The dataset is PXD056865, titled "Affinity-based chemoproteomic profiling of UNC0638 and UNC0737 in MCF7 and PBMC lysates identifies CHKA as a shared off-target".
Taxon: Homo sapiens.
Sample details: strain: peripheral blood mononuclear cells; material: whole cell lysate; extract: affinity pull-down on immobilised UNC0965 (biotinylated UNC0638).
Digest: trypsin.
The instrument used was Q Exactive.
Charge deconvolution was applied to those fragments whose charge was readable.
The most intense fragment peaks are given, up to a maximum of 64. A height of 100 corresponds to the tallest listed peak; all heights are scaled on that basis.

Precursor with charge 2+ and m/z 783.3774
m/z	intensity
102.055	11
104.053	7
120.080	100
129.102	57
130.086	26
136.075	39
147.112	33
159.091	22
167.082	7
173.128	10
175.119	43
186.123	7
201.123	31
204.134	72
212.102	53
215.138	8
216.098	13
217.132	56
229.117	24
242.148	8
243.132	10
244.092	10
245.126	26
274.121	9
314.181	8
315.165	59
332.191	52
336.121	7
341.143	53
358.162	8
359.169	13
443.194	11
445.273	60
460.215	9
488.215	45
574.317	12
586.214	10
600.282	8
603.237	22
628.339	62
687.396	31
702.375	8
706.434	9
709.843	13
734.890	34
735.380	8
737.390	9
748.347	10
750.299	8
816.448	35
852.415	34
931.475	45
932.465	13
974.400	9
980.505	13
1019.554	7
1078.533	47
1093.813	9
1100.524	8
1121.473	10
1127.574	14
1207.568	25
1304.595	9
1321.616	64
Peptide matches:
1. FPNEFDELEIQGK | almost certain, 99%
PTMs: none
Theoretical neutral mass: 1564.7409 Da
Mass error: -0.4 ppm
Share of listed intensity explained: 70%
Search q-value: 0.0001
From protein: Leucine-rich repeat serine/threonine-protein kinase 2 (LRRK2, Q5S007)
Observed mass: 1564.740 Da
What each peak is:
mz,ion
102.055,immonium E
120.080,immonium F
129.102,y1-H2O
130.086,y1-NH3
147.112,y1
186.123,y2-H2O
204.134,y2
212.102,internal-PN
215.138,internal-EL-CO
216.098,internal-NE-CO
217.132,a2
242.148,internal-IQ
243.132,internal-EL
244.092,internal-NE
245.126,b2
314.181,y3-H2O
315.165,y3-NH3
332.191,y3
341.143,internal-PNE
358.162,internal-DEL
359.169,b3
445.273,y4
460.215,a4
488.215,b4
574.317,y5
603.237,internal-PNEFD
687.396,y6
709.843,y12²⁺
750.299,b6
816.448,y7
931.475,y8
1078.533,y9
1121.473,b9
1207.568,y10
1304.595,y11-NH3
1321.616,y11